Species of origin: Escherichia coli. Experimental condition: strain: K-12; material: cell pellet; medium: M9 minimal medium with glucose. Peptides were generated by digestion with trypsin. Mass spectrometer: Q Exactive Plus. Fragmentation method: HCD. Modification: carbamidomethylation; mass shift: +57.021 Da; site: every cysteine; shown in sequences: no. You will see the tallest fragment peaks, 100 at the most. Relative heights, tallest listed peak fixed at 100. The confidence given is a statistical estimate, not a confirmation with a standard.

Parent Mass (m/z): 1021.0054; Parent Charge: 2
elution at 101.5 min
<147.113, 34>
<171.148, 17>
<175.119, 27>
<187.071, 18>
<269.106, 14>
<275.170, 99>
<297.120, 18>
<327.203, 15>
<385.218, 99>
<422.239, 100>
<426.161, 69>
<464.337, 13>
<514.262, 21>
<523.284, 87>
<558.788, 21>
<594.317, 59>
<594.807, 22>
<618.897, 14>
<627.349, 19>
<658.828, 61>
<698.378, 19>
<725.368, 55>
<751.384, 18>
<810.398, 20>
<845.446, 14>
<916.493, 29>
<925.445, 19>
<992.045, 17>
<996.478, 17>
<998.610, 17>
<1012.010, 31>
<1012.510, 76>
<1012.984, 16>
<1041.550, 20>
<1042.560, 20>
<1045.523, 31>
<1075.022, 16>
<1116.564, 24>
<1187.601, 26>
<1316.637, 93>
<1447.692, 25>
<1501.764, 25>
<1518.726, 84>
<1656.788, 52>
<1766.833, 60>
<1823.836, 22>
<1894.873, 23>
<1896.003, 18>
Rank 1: RIDEIAFAEAAEMATFGAK
Posterior probability: 0.99
PTMs: none
Formula: C90H141N23O29S
Calculated mass: 2039.9986 Da
Mass error: -1.2 ppm
From protein: Lysine-sensitive aspartokinase 3 (lysC, P08660)
Taxon: Escherichia coli
Annotation:
ion	m/z
y1	147.113
y3	275.170
y4	422.239
y5	523.284
y6	594.317
y7	725.368
y9	925.445
y10	996.478
y16	1656.788
b3	385.218
b4	514.262
b5	627.349
b6	698.378
b7	845.446
b8	916.493
b9	1045.523
b10	1116.564
b10 2+	558.788
b11	1187.601
b12	1316.637
b12 2+	658.828
b13	1447.692
b14	1518.726
b15 2+	810.398
b16	1766.833
b17	1823.836
b18	1894.873
p-H2O 2+	1012.010
p-NH3 2+	1012.510